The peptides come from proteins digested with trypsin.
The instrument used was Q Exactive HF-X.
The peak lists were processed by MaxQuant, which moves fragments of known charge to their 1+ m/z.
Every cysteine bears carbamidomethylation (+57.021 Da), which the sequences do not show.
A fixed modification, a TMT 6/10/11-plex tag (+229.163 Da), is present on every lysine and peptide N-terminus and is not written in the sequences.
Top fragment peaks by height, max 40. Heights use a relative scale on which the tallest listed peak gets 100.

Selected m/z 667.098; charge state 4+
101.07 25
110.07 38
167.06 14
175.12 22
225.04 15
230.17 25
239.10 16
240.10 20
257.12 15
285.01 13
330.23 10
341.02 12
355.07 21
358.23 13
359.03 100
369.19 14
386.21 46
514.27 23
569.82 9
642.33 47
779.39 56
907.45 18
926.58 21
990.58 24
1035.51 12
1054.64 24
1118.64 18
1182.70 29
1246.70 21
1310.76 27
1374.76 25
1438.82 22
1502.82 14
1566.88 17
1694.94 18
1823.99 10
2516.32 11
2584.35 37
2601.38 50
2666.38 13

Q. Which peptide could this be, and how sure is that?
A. QM[+15.9949]QKQQQQQQQHQQPNR
Conf.: 99%

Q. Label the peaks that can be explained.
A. y6 779.39, y5 642.33, y3 386.21, immonium H 110.07, b6-CH4SO 1182.70, b7-CH4SO 1310.76, immonium Q 101.07, cleaved tag 230.17, b7 1374.76, b5-CH4SO 1054.64, b4 990.58, y4 514.27, y1 175.12, b8-CH4SO 1438.82, b4-CH4SO 926.58, b6 1246.70, y7 907.45, b10-CH4SO 1694.94, b5 1118.64, b9-CH4SO 1566.88, int. QQ 257.12, b8 1502.82, y3-NH3 369.19, b1 358.23, y8 1035.51, a1 330.23

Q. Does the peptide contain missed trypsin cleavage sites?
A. Missed sites: 1, after K4.

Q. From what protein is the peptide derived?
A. GRB10-interacting GYF protein 2 (GIGYF2, Q6Y7W6), residues 1012 to 1028.

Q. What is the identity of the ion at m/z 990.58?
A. m/z 990.58 is b4: the first 4 residues (QMQK), charge 1+.

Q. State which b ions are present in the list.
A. b1, b4, b5, b6, b7 and b8.